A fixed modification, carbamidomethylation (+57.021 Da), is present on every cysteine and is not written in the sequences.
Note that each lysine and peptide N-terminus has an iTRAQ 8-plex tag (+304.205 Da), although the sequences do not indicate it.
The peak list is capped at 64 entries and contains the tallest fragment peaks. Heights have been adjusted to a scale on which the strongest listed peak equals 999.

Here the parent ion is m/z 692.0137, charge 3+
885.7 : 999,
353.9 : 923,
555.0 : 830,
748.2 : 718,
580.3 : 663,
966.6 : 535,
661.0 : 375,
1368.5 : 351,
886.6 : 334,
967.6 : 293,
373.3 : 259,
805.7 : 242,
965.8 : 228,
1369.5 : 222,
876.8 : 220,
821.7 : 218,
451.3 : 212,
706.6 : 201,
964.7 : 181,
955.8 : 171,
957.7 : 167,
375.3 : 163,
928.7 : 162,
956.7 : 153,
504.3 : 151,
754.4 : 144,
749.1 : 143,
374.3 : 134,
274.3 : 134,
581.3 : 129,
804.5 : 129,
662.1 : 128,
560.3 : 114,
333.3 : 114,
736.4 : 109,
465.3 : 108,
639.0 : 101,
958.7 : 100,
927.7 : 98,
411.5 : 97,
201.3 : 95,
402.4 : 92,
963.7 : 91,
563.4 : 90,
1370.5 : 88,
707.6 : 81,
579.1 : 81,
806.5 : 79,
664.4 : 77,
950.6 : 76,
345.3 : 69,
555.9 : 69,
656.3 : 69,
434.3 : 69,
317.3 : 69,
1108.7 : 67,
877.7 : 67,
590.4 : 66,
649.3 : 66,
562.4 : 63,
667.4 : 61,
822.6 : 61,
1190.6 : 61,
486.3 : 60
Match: CDSSPDSAEDVRK (99%)
PTMs: only the fixed ones | Molecular formula: C70[13C]14H140N24[15N]2O32S | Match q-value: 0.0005 | Protein: Alpha-2-HS-glycoprotein (AHSG, P12763) | Location: 132-144 | Order taken from the database: P5-D6, S7-A8, V11-R12
Annotation:
885.7 : 999 (unknown),
353.9 : 923 (y3^2+),
555.0 : 830 (y7^2+),
748.2 : 718 (y11^2+),
580.3 : 663 (b2),
966.6 : 535 (b6),
661.0 : 375 (y9^2+),
1368.5 : 351 (b10),
886.6 : 334 (unknown),
967.6 : 293 (b6 M+1),
373.3 : 259 (unknown),
805.7 : 242 (y12^2+),
965.8 : 228 (unknown),
1369.5 : 222 (b10 M+1),
876.8 : 220 (unknown),
821.7 : 218 (y4),
451.3 : 212 (y1),
706.6 : 201 (y3),
964.7 : 181 (unknown),
955.8 : 171 (unknown),
957.7 : 167 (unknown),
375.3 : 163 (unknown),
928.7 : 162 (unknown),
956.7 : 153 (unknown),
504.3 : 151 (unknown),
754.4 : 144 (b4),
749.1 : 143 (unknown),
374.3 : 134 (unknown),
274.3 : 134 (unknown),
581.3 : 129 (b2 M+1),
804.5 : 129 (y4-NH3),
662.1 : 128 (unknown),
560.3 : 114 (unknown),
333.3 : 114 (unknown),
736.4 : 109 (b4-H2O),
465.3 : 108 (b1),
639.0 : 101 (unknown),
958.7 : 100 (unknown),
927.7 : 98 (unknown),
411.5 : 97 (y4^2+),
201.3 : 95 (unknown),
402.4 : 92 (unknown),
963.7 : 91 (unknown),
563.4 : 90 (unknown),
1370.5 : 88 (unknown),
707.6 : 81 (y3 M+1),
579.1 : 81 (unknown),
806.5 : 79 (unknown),
664.4 : 77 (unknown),
950.6 : 76 (y5),
345.3 : 69 (unknown),
555.9 : 69 (unknown),
656.3 : 69 (unknown),
434.3 : 69 (y1-NH3),
317.3 : 69 (unknown),
1108.7 : 67 (y7),
877.7 : 67 (unknown),
590.4 : 66 (y2-NH3),
649.3 : 66 (b3-H2O),
562.4 : 63 (b2-H2O),
667.4 : 61 (b3),
822.6 : 61 (y4 M+1),
1190.6 : 61 (unknown),
486.3 : 60 (unknown)

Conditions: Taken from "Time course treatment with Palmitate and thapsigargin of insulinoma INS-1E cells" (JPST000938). The sample derives from Rattus rattus. The sample: material: INS-1E insulinoma cells; strain: INS-1E. Peptides were produced with trypsin as the protease. Instrument used: LTQ Orbitrap Velos. Fragmentation used: CID. The fragment scans are low resolution (about ±0.5 m/z).